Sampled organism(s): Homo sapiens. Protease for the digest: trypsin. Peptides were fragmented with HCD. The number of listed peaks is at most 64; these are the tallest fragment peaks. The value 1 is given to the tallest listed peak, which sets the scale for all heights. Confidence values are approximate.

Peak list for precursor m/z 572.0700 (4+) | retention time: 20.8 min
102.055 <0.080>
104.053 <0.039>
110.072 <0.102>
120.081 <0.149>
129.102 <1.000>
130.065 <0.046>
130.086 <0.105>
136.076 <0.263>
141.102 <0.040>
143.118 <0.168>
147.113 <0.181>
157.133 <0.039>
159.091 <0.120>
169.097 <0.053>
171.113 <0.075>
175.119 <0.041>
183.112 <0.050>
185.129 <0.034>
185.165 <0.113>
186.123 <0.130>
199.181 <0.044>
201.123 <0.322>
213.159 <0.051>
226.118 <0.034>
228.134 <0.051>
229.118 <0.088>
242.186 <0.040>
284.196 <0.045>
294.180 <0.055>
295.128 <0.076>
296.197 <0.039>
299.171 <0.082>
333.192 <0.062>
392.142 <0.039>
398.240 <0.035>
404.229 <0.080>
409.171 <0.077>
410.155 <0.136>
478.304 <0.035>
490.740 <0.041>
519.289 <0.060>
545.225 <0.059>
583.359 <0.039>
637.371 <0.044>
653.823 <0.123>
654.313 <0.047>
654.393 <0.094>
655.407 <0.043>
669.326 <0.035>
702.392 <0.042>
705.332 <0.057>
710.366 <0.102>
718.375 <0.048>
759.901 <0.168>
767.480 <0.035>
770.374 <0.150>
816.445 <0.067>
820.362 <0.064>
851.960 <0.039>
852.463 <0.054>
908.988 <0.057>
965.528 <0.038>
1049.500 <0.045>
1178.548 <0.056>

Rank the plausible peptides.
1. GKGLLNAIVIKETKDWDAWK	secure, 99%

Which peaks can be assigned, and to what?
* 147.113 = y1
* 333.192 = y2
* 404.229 = y3
* 705.332 = y5
* 820.362 = y6
* 1049.500 = y8
* 1178.548 = y9
* 653.823 = y10^2+
* 710.366 = y11^2+
* 759.901 = y12^2+
* 816.445 = y13^2+
* 851.960 = y14^2+
* 908.988 = y15^2+
* 965.528 = y16^2+
* 186.123 = b2
* 583.359 = b6
* 654.393 = b7
* 767.480 = b8
* 129.102 = y1-H2O
* 130.086 = y1-NH3
* 169.097 = b2-NH3
* 226.118 = b3-NH3
* 637.371 = b7-NH3
* 284.196 = GLL internal
* 299.171 = LNA internal
* 398.240 = GLLN internal
* 102.055 = E immonium
* 159.091 = W immonium
* 852.463 = y14^2+ 13C

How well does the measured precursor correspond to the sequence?
Using the theoretical m/z of 572.0718, one obtains an error of -3.1 ppm.